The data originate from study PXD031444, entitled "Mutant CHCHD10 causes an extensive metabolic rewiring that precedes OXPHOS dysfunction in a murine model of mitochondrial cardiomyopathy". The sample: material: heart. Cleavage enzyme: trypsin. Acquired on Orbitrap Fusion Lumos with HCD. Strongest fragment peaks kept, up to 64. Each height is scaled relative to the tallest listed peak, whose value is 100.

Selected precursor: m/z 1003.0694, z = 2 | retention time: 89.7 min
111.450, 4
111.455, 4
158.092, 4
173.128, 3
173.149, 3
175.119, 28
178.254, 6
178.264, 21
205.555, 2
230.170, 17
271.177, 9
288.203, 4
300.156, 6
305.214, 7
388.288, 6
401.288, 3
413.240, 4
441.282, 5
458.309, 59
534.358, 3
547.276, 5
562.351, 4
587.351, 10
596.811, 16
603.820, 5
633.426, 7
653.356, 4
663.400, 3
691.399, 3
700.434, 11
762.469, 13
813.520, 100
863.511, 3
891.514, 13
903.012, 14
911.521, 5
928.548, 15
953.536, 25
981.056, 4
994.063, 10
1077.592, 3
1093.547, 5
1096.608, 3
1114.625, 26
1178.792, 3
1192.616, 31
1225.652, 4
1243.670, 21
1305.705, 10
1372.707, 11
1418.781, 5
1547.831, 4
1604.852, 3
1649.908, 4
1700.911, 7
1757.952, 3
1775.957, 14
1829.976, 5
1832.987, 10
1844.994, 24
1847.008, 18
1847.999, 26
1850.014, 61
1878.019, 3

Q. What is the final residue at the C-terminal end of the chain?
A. Arginine (R).

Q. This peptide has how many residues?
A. 14 amino acid residues.

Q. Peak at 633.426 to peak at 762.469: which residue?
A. Between the peaks lies a gap of 129.043, matching glutamate (E), for which the residue mass is 129.043.

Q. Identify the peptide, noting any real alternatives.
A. VTK[TMTpro]EEWDIIEGLIR - 99%

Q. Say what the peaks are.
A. 158.092: y1-NH3 | 173.128: a2 | 175.119: y1 | 271.177: y2-NH3 | 288.203: y2 | 300.156: int IEG | 305.214: cleaved tag | 401.288: y3 | 413.240: int IIEG | 441.282: y4-NH3 | 458.309: y4 | 534.358: int TK[TMTpro] | 562.351: int K[TMTpro]E | 587.351: y5 | 596.811: b7 2+ | 633.426: b3 | 653.356: b8 2+ | 663.400: int TK[TMTpro]E | 691.399: int K[TMTpro]EE | 700.434: y6 | 762.469: b4 | 813.520: y7 | 863.511: a5 | 891.514: b5 | 903.012: y12 2+ | 911.521: y8-NH3 | 928.548: y8 | 953.536: y13 2+ | 994.063: precursor-H2O 2+ | 1077.592: b6 | 1096.608: y9-H2O | 1114.625: y9 | 1192.616: b7 | 1225.652: y10-H2O | 1243.670: y10 | 1305.705: b8 | 1372.707: y11 | 1418.781: b9 | 1547.831: b10 | 1604.852: b11 | 1700.911: b12-NH3

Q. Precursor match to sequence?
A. m/z (calc) = 1003.0681; error = +1.3 ppm.

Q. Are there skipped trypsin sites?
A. 1: after K3.

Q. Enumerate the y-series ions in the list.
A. y1, y2, y3, y4, y5, y6, y7, y8, y9, y10, y11, y12 and y13.